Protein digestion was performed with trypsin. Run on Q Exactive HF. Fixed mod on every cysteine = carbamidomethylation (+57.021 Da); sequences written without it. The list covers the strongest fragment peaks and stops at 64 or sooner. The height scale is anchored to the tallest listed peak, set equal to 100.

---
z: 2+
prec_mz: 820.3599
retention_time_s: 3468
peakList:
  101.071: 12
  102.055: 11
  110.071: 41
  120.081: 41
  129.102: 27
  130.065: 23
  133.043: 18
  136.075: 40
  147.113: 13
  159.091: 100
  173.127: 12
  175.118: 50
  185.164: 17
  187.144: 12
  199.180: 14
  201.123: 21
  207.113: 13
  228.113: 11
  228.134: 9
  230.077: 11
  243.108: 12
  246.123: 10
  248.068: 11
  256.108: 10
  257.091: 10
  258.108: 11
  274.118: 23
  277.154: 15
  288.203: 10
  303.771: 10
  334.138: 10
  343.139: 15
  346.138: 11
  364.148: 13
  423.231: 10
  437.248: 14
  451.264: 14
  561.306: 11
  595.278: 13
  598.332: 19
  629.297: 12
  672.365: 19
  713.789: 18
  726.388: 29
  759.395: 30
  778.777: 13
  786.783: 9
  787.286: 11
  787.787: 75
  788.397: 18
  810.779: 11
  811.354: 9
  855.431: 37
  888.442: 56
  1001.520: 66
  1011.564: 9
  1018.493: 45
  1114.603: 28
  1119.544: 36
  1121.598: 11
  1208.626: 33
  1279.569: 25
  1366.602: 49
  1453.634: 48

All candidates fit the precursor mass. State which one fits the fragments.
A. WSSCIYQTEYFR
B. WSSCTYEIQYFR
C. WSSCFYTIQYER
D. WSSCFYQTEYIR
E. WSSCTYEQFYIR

Answer: E
Matched b and y ions by option: 6 for A, 9 for B, 7 for C, 8 for D and 12 for E.

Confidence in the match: probable, 90%
Labelled peaks:
101.071 Q immonium
102.055 E immonium
120.081 F immonium
133.043 C(cam) immonium
136.075 Y immonium
159.091 W immonium
175.118 y(1)+
246.123 a(2)+
248.068 internal SC
256.108 b(2)-H2O+
258.108 internal EQ
274.118 b(2)+
277.154 internal YI
288.203 y(2)+
343.139 b(3)-H2O+
451.264 y(3)+
598.332 y(4)+
726.388 y(5)+
811.354 precursor-H2O++
855.431 y(6)+
1018.493 y(7)+
1119.544 y(8)+
1279.569 y(9)+
1366.602 y(10)+
1453.634 y(11)+